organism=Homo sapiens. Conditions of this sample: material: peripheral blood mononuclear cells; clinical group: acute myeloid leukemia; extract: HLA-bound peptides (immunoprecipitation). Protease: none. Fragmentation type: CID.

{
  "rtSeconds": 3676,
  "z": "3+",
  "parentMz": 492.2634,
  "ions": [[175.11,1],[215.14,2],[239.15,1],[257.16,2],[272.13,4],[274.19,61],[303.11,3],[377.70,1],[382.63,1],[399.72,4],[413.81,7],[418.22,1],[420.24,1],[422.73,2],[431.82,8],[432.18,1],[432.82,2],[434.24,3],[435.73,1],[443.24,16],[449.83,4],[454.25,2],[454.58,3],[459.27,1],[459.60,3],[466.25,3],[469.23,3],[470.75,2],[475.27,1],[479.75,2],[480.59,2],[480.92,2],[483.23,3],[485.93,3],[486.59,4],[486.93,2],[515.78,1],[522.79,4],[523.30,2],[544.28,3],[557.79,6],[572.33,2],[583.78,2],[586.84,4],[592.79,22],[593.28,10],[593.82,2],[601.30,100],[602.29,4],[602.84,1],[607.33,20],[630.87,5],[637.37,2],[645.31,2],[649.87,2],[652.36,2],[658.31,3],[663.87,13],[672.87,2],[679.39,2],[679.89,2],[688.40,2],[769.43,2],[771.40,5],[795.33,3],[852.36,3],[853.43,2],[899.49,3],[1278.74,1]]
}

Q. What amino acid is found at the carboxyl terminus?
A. Arginine (R)

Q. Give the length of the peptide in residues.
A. It contains 13 residues.

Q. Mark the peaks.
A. 257.16 is y2-NH3, 274.19 is y2, 303.11 is b3, 422.73 is b8++, 454.25 is y12+++, 454.58 is y12+++ M+1, 466.25 is y8++, 486.59 is precursor-NH3+++, 522.79 is y9++, 544.28 is b5, 586.84 is y10++, 592.79 is b11-NH3++, 601.30 is b11++, 652.36 is y11++, 769.43 is y6-H2O

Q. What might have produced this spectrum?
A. NGMKLSGREIDVR
Estimated probability: 99%